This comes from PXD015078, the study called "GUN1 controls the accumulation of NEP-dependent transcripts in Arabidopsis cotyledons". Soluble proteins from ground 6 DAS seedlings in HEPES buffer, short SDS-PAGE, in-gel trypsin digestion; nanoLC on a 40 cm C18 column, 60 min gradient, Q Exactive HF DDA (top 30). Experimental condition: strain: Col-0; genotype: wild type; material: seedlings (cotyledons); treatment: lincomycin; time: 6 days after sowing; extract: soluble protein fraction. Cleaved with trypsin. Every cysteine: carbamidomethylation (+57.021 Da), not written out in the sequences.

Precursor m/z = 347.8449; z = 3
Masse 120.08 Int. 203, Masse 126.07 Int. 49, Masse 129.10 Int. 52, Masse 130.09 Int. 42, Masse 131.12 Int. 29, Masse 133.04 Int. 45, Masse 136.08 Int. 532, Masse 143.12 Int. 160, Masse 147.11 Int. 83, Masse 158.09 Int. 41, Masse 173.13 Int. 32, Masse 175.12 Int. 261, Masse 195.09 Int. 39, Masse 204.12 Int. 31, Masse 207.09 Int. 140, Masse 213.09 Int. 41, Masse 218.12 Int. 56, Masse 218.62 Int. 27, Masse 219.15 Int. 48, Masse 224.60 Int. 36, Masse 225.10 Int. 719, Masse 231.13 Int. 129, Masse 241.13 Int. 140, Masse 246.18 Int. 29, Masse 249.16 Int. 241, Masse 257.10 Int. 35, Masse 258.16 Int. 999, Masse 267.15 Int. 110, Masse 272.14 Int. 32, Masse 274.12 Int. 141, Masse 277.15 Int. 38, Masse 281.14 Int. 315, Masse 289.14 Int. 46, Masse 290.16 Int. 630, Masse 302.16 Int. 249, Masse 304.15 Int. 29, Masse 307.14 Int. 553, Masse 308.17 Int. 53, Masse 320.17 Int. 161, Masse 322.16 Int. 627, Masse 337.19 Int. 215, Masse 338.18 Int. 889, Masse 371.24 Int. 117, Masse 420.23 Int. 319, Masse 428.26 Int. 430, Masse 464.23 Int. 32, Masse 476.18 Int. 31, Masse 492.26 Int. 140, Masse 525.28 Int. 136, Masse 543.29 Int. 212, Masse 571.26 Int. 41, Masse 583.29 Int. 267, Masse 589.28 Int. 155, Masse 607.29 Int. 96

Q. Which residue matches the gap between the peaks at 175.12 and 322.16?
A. Measured gap 147.04 versus residue mass 147.04: a match to methionine (M) with oxidation.

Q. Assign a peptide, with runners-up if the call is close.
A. HSLPDGLM[+15.9949]R
Confidence in the match: near certain, 99%
Other candidates: none

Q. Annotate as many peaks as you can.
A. 158.09 (y1-NH3); 175.12 (y1); 207.09 (b2-H2O); 218.12 (b4 2+); 225.10 (b2); 258.16 (y2-CH4SO); 304.15 (b6 2+); 320.17 (b3-H2O); 322.16 (y2); 338.18 (b3); 371.24 (y3-CH4SO); 428.26 (y4-CH4SO); 492.26 (y4); 543.29 (y5-CH4SO); 589.28 (b6-H2O); 607.29 (b6)

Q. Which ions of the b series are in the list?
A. b2, b3, b4 and b6.

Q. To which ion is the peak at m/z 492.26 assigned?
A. What appears at m/z 492.26 is y4, namely the last 4 residues (GLMR), charge 1+.